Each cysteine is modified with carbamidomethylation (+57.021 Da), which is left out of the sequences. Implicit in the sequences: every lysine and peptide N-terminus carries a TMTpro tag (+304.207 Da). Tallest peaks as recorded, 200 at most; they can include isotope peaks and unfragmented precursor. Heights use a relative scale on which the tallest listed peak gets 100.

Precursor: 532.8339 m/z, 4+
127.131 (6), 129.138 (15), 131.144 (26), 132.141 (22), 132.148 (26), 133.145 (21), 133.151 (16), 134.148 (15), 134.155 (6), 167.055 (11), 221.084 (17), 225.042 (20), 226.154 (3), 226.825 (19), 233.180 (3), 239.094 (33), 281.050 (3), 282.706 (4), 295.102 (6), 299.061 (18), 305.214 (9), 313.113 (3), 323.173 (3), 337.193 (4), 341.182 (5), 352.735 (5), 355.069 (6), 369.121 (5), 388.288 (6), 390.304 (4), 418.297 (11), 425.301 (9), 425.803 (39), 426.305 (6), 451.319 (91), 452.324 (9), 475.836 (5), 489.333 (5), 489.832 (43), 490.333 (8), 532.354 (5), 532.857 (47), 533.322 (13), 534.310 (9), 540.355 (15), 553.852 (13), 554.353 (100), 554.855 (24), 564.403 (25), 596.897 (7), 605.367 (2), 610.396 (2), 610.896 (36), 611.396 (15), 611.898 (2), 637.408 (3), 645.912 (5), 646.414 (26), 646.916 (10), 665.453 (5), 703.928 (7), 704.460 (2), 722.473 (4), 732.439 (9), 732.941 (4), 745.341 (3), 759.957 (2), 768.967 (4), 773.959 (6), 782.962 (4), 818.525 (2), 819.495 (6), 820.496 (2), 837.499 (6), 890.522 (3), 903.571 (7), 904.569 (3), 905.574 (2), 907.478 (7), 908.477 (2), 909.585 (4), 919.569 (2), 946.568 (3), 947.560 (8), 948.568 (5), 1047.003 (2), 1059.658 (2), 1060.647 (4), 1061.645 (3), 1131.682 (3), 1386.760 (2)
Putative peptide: LKQELAN[Deamidated]GTLK, probability 99%
PTMs: deamidation on N7 | Formula: C77[13C]21H169N17[15N]6O27 | Monoisotopic mass: 2127.3085 Da | Cleavages seen: 10 of 10 | Neutral mass: 2127.306 Da
Annotation:
| m/z | ion |
|---|---|
| 554.353 | b4++ |
| 451.319 | y1 |
| 489.832 | b3++ |
| 425.803 | b2++ |
| 610.896 | b5++ |
| 132.148 | tag reporter |
| 131.144 | tag reporter |
| 646.414 | b6++ |
| 564.403 | y2 |
| 554.855 | b4++ isotope |
| 132.141 | tag reporter |
| 133.145 | tag reporter |
| 133.151 | tag reporter |
| 129.138 | tag reporter |
| 134.148 | tag reporter |
| 611.396 | b5++ isotope |
| 418.297 | b1 |
| 646.916 | b6++ isotope |
| 305.214 | intact tag |
| 732.439 | b8++ |
| 452.324 | y1 isotope |
| 490.333 | b3++ isotope |
| 703.928 | b7++ |
| 134.155 | tag reporter |
| 819.495 | y5-H2O |
| 127.131 | tag reporter |
| 426.305 | b2++ isotope |
| 837.499 | y5 |
| 773.959 | b9-H2O++ |
| 352.735 | y4-H2O++ |
| 665.453 | y3 |
| 390.304 | a1 |
| 282.706 | y2++ |
| 782.962 | b9++ |
| 732.941 | b8++ isotope |
| 722.473 | y4 |
| 890.522 | y6-H2O |
| 637.408 | b6-H2O++ |
| 611.898 | b5++ 2nd isotope |
| 704.460 | y4-H2O |
| 820.496 | y5-H2O isotope |

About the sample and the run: enzyme=trypsin. Instrument = Orbitrap Fusion Lumos.